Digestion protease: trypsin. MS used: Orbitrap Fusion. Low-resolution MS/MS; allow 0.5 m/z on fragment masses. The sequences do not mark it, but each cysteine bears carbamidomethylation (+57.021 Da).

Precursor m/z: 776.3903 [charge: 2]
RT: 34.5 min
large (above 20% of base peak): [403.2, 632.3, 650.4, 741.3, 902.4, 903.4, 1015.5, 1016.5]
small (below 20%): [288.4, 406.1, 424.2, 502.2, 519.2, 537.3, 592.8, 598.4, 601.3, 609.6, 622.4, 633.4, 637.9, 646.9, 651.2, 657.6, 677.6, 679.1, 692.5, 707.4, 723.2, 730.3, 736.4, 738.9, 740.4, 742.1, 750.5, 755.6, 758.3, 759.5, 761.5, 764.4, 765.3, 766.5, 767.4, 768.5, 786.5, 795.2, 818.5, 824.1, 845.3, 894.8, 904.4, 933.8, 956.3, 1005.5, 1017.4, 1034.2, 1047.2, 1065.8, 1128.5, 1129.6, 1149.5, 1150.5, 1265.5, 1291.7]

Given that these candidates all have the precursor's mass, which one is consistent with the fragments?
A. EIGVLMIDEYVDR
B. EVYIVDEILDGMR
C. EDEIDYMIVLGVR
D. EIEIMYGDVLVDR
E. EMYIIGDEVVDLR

(E)

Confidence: 99%
Peak annotations:
mz,ion
403.2,y3
502.2,y4
601.3,y5
730.3,y6
845.3,y7
902.4,y8
1015.5,y9
1128.5,y10
1291.7,y11
424.2,b3
537.3,b4
650.4,b5
707.4,b6
1149.5,b10
406.1,b3-H2O
519.2,b4-H2O
632.3,b5-H2O
622.4,a5
767.4,prec-H2O++
633.4,b5-H2O M+1
903.4,y8 M+1
1016.5,y9 M+1
1129.6,y10 M+1
1150.5,b10 M+1